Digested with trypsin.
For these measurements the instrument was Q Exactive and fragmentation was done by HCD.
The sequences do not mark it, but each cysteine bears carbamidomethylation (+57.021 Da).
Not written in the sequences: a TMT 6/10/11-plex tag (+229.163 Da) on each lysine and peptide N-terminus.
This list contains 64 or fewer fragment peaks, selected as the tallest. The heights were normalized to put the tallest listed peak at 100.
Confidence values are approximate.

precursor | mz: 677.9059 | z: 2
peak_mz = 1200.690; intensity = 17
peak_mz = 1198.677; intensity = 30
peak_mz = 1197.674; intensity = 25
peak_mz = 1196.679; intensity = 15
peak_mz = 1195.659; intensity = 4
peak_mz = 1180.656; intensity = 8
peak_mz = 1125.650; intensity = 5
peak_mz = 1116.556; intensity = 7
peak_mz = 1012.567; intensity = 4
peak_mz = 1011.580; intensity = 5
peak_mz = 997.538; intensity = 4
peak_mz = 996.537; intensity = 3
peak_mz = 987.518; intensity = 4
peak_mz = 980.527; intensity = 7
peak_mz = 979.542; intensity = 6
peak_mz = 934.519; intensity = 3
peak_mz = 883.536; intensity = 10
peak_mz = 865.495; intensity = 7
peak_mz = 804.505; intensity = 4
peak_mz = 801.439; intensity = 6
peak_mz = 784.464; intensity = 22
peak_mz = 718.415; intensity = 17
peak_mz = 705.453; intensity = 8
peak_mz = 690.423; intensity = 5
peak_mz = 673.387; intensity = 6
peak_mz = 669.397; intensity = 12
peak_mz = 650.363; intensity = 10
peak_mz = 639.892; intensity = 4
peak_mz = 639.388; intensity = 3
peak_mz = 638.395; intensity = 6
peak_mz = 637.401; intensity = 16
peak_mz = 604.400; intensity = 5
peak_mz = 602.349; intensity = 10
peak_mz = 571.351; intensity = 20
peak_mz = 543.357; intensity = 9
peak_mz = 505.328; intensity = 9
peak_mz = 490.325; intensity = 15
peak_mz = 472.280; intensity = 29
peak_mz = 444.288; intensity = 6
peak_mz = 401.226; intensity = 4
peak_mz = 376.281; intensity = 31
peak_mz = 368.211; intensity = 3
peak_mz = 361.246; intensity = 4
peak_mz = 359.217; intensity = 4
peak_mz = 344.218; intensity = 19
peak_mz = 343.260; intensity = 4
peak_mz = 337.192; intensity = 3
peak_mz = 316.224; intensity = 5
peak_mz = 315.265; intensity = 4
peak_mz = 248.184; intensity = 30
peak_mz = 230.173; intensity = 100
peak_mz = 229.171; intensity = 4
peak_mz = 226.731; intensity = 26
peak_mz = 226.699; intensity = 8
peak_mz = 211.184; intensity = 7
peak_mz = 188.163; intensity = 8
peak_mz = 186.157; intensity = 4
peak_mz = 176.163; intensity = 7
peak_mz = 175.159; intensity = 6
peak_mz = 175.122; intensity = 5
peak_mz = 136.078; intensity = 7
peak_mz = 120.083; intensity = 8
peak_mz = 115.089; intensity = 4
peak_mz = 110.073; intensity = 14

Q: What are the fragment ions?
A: 376.281 (y1 +K), 490.325 (y2 +N), 637.401 (y3 +F), 784.464 (y4 +F), 883.536 (y5 +V), 1011.580 (y6 +Q), 344.218 (b1 +N), 472.280 (b2 +Q), 571.351 (b3 +V), 718.415 (b4 +F), 865.495 (b5 +F), 979.542 (b6 +N), 316.224 (a1), 444.288 (a2), 543.357 (a3), 690.423 (a4), 669.397 (p-NH3^2), 120.083 (imm F), 230.173 (whole tag), 638.395 (y3 13C), 639.388 (y3 13C2), 1012.567 (y6 13C)

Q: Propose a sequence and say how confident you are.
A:
  NQVFFNK (prob. 99%)

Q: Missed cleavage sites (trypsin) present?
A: It has none.

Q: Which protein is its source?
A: tRNA (guanine(26)-N(2))-dimethyltransferase 1 (At5g15810, Q9LFU5), residues 24 to 30 (other genes whose proteins hold it: 6).